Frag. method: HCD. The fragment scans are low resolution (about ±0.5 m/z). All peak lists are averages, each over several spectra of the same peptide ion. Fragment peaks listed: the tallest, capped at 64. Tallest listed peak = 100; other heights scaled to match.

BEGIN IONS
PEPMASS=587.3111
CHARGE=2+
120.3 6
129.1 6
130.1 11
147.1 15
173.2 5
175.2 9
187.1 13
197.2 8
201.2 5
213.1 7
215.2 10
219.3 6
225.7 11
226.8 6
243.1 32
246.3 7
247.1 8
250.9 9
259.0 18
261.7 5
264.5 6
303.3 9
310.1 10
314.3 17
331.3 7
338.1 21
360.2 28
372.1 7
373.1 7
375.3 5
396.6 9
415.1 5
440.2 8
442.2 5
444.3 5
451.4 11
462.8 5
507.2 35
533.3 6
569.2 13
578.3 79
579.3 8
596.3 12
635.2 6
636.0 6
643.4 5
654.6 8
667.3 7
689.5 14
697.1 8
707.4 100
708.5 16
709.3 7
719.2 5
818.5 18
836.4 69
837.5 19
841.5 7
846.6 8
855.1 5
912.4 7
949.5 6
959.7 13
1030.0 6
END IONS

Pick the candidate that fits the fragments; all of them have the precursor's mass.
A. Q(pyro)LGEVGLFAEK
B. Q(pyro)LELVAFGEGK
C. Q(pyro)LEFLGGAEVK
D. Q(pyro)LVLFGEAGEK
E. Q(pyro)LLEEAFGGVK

Q(pyro)LLEEAFGGVK, candidate E. Matching the b and y ions to the spectrum gives 2 for A, 4 for B, 4 for C, 4 for D and 12 for E.

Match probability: 99%
Fragment matches: y1 at 147.1 | y2 at 246.3 | y3 at 303.3 | y4 at 360.2 | y5 at 507.2 | y7 at 707.4 | y8 at 836.4 | y9 at 949.5 | b3 at 338.1 | b5 at 596.3 | b6 at 667.3 | y1-H2O at 129.1 | y1-NH3 at 130.1 | y8-H2O at 818.5 | a2 at 197.2 | a3 at 310.1 | y7 M+1 at 708.5 | y8 M+1 at 837.5